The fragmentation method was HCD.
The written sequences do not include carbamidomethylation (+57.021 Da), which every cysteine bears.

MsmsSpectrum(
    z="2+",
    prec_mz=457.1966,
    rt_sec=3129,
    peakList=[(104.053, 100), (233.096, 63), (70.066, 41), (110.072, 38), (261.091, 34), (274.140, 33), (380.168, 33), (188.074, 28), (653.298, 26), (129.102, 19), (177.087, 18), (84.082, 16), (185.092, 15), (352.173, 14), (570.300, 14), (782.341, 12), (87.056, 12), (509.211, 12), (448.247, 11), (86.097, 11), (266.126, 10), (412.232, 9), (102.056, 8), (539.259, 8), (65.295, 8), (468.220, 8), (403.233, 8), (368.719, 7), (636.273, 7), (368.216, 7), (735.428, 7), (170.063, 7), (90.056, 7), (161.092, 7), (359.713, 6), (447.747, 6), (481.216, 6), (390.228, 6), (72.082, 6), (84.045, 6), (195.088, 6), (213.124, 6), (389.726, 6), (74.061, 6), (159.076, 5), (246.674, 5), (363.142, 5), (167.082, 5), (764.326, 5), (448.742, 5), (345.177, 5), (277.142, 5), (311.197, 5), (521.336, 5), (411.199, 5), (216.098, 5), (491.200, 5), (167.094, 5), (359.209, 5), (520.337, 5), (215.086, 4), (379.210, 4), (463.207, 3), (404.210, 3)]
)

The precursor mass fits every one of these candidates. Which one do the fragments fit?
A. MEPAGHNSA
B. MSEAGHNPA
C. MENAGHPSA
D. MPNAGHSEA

The answer is MENAGHPSA, option C. Matched fragment ions of the b and y series: 5 for A, 2 for B, 9 for C and 2 for D.

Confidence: very high
Peak identities:
y1: 90.06
y2: 177.09
y3: 274.14
y4: 411.20
y5: 468.22
y6: 539.26
y7: 653.30
y8: 782.34
b2: 261.09
y2-H2O: 159.08
y7-NH3: 636.27
y8-H2O: 764.33
a2: 233.10
internal PS-H2O: 167.08
internal GH-CO: 167.09
internal PS: 185.09
internal GH: 195.09
internal AGH: 266.13
internal NAGH: 380.17
immonium P: 70.07
immonium E-H2O: 84.05
immonium N: 87.06
immonium E: 102.06
immonium M: 104.05
immonium H: 110.07